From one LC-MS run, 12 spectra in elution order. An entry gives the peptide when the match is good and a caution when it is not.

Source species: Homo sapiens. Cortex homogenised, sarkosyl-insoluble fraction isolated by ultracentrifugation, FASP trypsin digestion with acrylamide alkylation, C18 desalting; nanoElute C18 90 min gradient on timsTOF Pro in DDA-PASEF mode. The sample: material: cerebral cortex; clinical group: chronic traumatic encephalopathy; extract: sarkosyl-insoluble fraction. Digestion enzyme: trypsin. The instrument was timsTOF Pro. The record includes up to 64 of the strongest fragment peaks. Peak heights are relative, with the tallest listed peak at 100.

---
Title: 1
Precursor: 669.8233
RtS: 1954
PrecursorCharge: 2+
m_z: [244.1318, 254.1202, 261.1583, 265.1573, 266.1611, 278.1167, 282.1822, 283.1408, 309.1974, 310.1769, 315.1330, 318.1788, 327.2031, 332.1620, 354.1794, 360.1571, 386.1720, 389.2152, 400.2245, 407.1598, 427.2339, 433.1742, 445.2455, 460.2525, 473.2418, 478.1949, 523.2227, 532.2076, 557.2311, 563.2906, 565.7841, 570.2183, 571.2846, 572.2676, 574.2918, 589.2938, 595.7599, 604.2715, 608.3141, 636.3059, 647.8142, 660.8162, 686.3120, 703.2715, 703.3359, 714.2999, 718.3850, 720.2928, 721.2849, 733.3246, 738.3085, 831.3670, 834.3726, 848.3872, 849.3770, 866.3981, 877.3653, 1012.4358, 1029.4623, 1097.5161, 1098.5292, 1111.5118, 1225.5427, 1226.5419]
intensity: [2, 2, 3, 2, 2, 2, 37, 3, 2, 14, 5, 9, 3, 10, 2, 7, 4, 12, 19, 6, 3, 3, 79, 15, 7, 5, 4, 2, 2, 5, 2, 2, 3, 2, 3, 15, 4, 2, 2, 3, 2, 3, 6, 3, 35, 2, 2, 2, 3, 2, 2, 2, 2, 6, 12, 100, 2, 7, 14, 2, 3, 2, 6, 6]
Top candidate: unidentified

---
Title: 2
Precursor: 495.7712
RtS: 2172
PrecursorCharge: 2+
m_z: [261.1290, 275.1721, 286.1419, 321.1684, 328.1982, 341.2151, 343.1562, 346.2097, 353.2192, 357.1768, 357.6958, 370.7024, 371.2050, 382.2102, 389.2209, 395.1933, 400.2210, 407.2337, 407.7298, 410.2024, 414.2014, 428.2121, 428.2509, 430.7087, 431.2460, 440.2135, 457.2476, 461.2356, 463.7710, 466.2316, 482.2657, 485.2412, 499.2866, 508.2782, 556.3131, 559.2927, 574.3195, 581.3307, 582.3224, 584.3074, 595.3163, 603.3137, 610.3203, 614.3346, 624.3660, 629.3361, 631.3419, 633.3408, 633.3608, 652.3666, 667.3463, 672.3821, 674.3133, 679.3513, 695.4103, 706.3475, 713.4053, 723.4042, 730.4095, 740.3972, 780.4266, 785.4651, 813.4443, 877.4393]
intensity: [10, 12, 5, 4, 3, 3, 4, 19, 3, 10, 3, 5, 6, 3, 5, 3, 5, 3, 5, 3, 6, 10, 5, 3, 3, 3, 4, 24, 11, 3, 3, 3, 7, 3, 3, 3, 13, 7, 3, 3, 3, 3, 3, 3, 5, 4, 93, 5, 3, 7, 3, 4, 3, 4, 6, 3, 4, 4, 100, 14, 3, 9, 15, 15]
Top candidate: LM[+15.9949]VGLDAAGK - very strong, 99%
What each peak is:
y(3)	275.1721
y(4)	346.2097
y(5)	461.2356
y(6)	574.3195
y(7)	631.3419
y(8)	730.4095
y(9)	877.4393
b(2)	261.1290
y(4)-H2O	328.1982
y(6)-H2O	556.3131
y(9)-CH4SO	813.4443
y(9)-NH3++	430.7087
b(4)-CH4SO	353.2192
b(6)-CH4SO	581.3307
b(7)-CH4SO	652.3666
b(8)-CH4SO	723.4042
b(9)-CH4SO	780.4266
prec-CH4SO++	463.7710
internal GLD	286.1419
internal GLDA	357.1768

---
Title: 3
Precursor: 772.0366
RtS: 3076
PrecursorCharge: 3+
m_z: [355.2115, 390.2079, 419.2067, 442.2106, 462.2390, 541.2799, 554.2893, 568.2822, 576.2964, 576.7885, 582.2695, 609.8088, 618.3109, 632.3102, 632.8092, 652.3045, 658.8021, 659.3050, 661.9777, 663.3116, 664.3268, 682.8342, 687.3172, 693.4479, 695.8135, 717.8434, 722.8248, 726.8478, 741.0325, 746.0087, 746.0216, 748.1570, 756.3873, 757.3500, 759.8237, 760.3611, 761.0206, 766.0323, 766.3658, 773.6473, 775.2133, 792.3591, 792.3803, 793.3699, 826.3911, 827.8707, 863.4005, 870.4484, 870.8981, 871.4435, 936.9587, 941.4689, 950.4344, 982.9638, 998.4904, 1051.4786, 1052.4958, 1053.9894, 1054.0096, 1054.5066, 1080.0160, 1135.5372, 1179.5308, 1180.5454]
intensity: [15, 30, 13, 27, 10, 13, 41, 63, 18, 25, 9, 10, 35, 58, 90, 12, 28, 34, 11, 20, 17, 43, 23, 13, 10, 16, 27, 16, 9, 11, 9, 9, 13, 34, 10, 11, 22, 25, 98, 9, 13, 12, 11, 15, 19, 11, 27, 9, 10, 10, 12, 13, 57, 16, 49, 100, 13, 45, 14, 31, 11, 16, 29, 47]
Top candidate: unidentified

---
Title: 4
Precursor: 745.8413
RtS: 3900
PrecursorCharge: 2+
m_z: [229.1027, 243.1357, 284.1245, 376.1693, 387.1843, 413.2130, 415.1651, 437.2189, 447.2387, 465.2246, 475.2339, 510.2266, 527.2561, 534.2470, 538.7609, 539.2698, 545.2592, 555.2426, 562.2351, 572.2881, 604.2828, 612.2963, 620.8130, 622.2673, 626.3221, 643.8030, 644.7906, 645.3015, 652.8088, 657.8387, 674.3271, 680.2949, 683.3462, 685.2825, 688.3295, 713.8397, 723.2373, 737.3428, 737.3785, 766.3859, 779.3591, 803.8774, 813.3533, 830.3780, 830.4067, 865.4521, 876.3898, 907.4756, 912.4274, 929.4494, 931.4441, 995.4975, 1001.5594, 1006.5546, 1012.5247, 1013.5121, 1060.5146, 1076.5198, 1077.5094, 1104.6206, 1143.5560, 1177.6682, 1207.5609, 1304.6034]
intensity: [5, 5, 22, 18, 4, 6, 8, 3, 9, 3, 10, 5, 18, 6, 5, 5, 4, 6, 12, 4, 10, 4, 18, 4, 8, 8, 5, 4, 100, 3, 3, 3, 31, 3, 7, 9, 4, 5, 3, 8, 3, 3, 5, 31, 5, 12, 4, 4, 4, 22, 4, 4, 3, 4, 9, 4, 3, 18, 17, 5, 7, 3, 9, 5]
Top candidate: DAPMFVM[+15.9949]GVNHEK - very strong, 99%
What each peak is:
y(3)	413.2130
y(4)	527.2561
y(5)	626.3221
y(6)	683.3462
y(7)	830.3780
y(8)	929.4494
y(8)++	465.2246
y(9)	1076.5198
y(9)++	538.7609
y(10)	1207.5609
y(10)++	604.2828
y(11)	1304.6034
y(11)++	652.8088
y(12)++	688.3295
b(3)	284.1245
b(4)	415.1651
b(5)	562.2351
y(4)-NH3	510.2266
y(7)-CH4SO	766.3859
y(7)-NH3	813.3533
y(8)-CH4SO	865.4521
y(8)-NH3	912.4274
y(9)-CH4SO	1012.5247
y(10)-CH4SO	1143.5560
y(11)-CH4SO++	620.8130
y(11)-H2O++	643.8030
prec-CH4SO++	713.8397
internal PMF	376.1693
internal PMFV	475.2339
internal PMFVM[+15.9949]	622.2673

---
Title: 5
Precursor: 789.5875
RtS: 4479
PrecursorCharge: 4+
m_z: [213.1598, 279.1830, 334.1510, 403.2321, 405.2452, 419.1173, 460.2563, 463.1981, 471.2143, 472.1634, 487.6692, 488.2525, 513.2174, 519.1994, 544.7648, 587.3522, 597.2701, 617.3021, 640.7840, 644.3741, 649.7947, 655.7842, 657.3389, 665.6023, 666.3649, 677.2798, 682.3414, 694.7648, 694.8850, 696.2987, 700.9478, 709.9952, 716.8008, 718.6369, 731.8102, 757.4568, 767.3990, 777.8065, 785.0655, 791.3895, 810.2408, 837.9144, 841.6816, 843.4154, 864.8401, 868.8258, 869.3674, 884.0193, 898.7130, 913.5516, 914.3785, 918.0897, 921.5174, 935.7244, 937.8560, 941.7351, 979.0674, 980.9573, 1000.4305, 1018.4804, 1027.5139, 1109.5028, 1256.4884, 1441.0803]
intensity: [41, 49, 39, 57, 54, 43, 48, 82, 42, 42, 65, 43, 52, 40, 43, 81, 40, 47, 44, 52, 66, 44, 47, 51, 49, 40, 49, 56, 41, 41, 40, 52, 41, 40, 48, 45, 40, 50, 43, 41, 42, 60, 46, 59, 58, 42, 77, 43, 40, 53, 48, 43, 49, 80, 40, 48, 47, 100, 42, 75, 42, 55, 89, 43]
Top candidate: FWEVISDEHGIDPTGTYHGDSDLQLDR plus an iron(III) ion in place of three protons (+52.911 Da), site not determined - weak, 40% / something unlisted - weak, 60%
What each peak is:
y(3)	403.2321
y(5)	644.3741
y(9)	1018.4804
b(2)	334.1510
b(3)	463.1981
b(15)++	868.8258
b(22)++	1256.4884
b(5)-H2O	657.3389

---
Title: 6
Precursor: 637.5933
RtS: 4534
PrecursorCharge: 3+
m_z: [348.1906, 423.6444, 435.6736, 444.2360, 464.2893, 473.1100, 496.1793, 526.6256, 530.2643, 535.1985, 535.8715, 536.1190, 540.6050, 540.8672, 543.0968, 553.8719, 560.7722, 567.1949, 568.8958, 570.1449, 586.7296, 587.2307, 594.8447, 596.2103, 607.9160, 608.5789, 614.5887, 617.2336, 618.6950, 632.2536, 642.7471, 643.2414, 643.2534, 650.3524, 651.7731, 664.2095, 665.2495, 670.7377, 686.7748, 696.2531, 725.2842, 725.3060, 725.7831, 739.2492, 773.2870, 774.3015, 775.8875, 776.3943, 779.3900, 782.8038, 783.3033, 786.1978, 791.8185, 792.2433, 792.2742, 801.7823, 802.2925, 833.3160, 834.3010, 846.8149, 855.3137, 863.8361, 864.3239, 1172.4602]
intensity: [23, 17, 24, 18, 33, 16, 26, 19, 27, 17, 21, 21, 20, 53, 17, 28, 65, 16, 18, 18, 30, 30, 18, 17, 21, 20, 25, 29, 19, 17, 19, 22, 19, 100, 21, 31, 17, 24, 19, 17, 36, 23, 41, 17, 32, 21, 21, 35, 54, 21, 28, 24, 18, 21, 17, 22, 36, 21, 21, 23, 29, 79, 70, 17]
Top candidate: ALYDFEPENEGELGFK with an iron(III) ion in place of three protons (+52.911 Da) (unlocalised) - weak, 40% / something unlisted - weak, 60%
What each peak is:
y(4)	464.2893
y(6)	650.3524
y(7)	779.3900
y(10)	1172.4602
y(10)++	586.7296
y(14)++	863.8361
b(3)	348.1906
y(11)-NH3++	642.7471
y(13)-H2O++	773.2870
y(14)-NH3++	855.3137
y(10)++ 13C	587.2307
y(11)-NH3++ 13C	643.2534

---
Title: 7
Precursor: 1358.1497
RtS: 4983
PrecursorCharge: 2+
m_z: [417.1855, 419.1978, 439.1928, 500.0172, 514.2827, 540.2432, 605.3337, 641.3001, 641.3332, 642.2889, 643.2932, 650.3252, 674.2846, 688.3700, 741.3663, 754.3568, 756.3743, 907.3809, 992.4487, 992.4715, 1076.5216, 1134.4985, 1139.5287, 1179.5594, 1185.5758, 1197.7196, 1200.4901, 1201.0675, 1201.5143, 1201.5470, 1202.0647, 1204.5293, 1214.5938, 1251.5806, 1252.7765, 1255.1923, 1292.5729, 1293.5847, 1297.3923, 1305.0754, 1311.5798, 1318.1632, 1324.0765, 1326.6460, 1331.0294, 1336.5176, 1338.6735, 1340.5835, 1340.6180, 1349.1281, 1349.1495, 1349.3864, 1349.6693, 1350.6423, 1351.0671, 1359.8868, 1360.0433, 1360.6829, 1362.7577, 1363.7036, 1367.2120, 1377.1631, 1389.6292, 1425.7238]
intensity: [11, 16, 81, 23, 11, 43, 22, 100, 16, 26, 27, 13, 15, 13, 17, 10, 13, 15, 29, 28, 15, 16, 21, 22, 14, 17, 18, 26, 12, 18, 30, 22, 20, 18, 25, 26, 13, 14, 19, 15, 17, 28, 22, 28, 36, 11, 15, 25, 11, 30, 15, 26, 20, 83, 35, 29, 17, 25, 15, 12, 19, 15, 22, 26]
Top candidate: LTTPTYGDLNHLVSATM[+15.9949]SGVTTC[+47.9847]LR - very weak, 25% / something unlisted - moderate, 75%
What each peak is:
y(3)	439.1928
y(4)	540.2432
y(5)	641.3001
y(13)	1389.6292
b(5)	514.2827
b(10)	1076.5216
b(12)	1326.6460
b(13)	1425.7238
y(11)-CH4SO	1139.5287
y(24)-H2O++	1292.5729
prec-H2O++	1349.1495

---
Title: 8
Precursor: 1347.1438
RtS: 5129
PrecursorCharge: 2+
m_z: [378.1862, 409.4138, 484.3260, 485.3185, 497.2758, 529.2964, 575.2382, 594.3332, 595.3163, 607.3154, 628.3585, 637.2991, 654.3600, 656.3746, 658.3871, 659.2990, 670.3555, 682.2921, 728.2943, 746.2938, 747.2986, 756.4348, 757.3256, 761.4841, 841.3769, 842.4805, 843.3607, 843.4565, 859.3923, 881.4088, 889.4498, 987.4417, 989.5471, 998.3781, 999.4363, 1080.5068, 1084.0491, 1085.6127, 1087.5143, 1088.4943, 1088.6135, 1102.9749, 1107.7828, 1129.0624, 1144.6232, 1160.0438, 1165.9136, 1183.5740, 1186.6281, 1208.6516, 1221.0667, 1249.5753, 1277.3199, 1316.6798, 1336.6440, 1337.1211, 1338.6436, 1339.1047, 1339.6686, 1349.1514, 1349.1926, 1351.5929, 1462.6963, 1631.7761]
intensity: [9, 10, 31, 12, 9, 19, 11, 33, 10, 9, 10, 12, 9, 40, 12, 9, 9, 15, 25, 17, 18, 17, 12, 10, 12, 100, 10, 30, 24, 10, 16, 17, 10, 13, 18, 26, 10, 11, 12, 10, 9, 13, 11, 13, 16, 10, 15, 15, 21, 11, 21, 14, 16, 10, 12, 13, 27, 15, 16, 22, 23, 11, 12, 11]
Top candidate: [+27.9949]-LEGDMATIQVYEETSGVSVGDPVLR - very weak, 35% / something unlisted - moderate, 65%
What each peak is:
y(4)	484.3260
y(6)	656.3746
y(8)	842.4805
y(11)	1085.6127
y(12)	1186.6281
y(22)++	1183.5740
b(7)	746.2938
b(8)	859.3923
b(9)	987.4417
b(11)	1249.5753
b(7)-H2O	728.2943
b(8)-H2O	841.3769
prec-NH3++	1338.6436

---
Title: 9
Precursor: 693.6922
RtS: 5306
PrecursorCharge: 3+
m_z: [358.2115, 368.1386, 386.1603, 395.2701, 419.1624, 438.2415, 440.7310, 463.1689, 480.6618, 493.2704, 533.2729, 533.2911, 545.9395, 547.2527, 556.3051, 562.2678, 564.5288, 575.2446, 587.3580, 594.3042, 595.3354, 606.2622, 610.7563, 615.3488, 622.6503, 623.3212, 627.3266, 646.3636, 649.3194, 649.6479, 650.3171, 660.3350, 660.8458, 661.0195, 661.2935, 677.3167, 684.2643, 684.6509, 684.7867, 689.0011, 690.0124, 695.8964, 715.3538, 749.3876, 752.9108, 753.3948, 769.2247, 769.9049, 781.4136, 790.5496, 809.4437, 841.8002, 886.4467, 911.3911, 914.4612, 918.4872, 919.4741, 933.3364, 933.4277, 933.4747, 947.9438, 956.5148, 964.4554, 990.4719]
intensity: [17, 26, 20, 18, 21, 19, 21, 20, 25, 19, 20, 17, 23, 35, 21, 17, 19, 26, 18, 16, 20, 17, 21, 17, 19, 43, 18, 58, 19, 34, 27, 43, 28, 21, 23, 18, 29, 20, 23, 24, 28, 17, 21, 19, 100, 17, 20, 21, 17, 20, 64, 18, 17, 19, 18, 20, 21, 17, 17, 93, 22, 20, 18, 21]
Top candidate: VNPC[+47.9847]IGGVILFHETLYQK - weak, 40% / something unlisted - weak, 60%
What each peak is:
y(3)	438.2415
y(6)	781.4136
y(8)++	533.2729
y(10)++	646.3636
y(11)++	695.8964
y(13)++	752.9108
y(14)++	809.4437
y(16)++	933.4747
b(5)	575.2446
a(5)	547.2527
internal PC[+47.9847]IG	419.1624

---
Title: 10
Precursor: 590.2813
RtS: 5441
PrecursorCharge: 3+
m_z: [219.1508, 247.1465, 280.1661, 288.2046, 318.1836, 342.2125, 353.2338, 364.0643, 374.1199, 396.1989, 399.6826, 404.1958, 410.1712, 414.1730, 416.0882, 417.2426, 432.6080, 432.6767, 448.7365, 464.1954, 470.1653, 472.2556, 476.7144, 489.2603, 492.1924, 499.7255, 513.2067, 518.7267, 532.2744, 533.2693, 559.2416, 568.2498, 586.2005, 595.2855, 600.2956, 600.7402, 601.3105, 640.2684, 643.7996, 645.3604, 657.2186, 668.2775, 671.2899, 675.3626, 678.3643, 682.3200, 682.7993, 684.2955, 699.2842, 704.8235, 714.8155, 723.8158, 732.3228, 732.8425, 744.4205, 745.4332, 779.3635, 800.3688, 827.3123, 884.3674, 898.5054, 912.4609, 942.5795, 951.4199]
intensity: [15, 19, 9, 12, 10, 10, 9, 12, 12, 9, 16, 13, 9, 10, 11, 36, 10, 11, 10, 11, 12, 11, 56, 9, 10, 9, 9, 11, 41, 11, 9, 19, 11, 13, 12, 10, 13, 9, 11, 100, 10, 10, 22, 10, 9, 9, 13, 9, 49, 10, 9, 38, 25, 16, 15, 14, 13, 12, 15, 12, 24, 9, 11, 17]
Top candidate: AVFVDLEPTVIDEIR plus an iron(III) ion in place of three protons (+52.911 Da), site not determined - strong, 90%
What each peak is:
y(2)	288.2046
y(6)	744.4205
b(3)	318.1836
b(4)	417.2426
b(5)	532.2744
b(6)	645.3604
b(7)	827.3123
y(11)-NH3++	668.2775

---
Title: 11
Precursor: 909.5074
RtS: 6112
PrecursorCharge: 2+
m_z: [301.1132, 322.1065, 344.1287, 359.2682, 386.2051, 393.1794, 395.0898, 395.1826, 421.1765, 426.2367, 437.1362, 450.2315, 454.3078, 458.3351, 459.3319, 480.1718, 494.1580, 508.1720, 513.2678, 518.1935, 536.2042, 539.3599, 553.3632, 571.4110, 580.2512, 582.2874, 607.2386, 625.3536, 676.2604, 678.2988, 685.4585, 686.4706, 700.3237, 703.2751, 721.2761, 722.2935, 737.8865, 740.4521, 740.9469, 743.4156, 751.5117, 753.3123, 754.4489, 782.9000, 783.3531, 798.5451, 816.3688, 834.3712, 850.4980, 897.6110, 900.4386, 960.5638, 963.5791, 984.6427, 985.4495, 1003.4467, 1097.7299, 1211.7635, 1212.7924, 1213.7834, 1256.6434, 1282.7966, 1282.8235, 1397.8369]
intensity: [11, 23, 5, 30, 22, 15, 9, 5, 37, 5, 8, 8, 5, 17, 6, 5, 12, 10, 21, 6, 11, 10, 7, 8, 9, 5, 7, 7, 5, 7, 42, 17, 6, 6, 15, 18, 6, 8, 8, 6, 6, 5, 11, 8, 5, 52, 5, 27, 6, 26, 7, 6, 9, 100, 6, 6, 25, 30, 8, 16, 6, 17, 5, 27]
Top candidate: GC[+47.9847]IVDANLSVLNLVIVK - strong, 85% / something unlisted - very weak, 15%
What each peak is:
y(3)	359.2682
y(4)	458.3351
y(5)	571.4110
y(6)	685.4585
y(7)	798.5451
y(8)	897.6110
y(9)	984.6427
y(10)	1097.7299
y(11)	1211.7635
y(12)	1282.7966
y(13)	1397.8369
b(3)	322.1065
b(4)	421.1765
b(5)	536.2042
b(6)	607.2386
b(7)	721.2761
b(8)	834.3712
y(14)-NH3++	740.4521
b(5)-H2O	518.1935
b(7)-H2O	703.2751
b(8)-H2O	816.3688
b(10)-NH3	1003.4467
a(4)	393.1794
internal DAN	301.1132
internal ANLS	386.2051
y(14)-NH3++ 13C	740.9469

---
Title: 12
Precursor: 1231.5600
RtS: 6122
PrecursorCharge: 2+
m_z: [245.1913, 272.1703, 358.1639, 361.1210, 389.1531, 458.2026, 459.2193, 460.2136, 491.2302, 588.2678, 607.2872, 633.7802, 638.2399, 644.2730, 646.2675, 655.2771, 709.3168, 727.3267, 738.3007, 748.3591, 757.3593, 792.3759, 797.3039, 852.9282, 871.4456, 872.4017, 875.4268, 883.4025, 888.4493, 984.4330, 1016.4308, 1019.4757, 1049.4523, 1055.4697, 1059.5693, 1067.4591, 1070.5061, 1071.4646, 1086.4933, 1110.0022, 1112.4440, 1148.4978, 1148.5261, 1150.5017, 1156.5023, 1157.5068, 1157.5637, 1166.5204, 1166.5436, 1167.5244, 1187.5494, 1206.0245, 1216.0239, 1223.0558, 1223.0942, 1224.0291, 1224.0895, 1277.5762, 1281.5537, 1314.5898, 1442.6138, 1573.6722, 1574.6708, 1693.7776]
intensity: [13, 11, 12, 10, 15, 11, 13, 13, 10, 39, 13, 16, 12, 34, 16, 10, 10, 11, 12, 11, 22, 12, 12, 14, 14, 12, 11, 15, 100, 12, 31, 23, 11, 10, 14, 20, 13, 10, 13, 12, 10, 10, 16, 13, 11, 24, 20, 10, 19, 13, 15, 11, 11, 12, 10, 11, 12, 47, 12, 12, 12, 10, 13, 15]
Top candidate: DIETFYNTTVEEMPM[+15.9949]NVADLI at M+1 - moderate, 75% / something unlisted - very weak, 25%
What each peak is:
y(8)	888.4493
y(9)	1019.4757
y(10)	1148.5261
y(11)	1277.5762
b(3)	358.1639
b(8)	984.4330
b(12)	1442.6138
b(13)	1573.6722
b(5)-H2O	588.2678
b(9)-H2O	1067.4591
b(10)-H2O	1166.5436
b(10)-NH3	1167.5244
internal PM[+15.9949]NVAD	644.2730
b(13) 13C	1574.6708